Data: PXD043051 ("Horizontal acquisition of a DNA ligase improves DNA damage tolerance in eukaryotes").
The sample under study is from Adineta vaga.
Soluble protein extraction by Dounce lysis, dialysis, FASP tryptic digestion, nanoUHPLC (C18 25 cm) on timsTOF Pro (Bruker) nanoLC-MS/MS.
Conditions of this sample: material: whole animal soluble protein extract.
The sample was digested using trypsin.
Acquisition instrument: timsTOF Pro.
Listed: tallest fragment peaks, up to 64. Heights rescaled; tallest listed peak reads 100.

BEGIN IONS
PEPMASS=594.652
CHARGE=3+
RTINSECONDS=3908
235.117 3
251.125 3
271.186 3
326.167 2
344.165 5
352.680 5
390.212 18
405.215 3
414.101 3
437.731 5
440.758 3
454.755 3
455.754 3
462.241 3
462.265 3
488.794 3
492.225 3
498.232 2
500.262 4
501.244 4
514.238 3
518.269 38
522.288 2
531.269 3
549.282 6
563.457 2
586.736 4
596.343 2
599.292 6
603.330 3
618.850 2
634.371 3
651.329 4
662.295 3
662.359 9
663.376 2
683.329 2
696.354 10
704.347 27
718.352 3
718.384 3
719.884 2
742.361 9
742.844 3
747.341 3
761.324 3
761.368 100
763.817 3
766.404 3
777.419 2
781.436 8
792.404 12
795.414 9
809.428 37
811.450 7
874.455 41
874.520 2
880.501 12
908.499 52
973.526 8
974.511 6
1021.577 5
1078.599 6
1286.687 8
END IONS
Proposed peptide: LPHNSLFVLGWQTNR (99%)
Mods: none; Monoisotopic mass: 1780.9373 Da; Intensity explained: 77%; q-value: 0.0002; Order not fixed by the main ion series: L1-N4, T13-R15
Annotation: 761.368: y6; 908.499: b8; 874.455: y7; 518.269: y4; 809.428: b7; 704.347: y5; 390.212: y3; 792.404: b7-NH3; 880.501: a8; 662.359: b6; 795.414: b14-H2O 2+; 781.436: a7; 973.526: y8; 1078.599: b10; 549.282: b5; 344.165: y5-NH3 2+; 437.731: y7 2+; 1021.577: b9; 352.680: y5 2+; 501.244: y4-NH3; 500.262: y4-H2O; 531.269: b5-H2O; 634.371: a6; 405.215: b7 2+; 251.125: y4-NH3 2+; 235.117: int PH; 462.241: b4; 454.755: b8 2+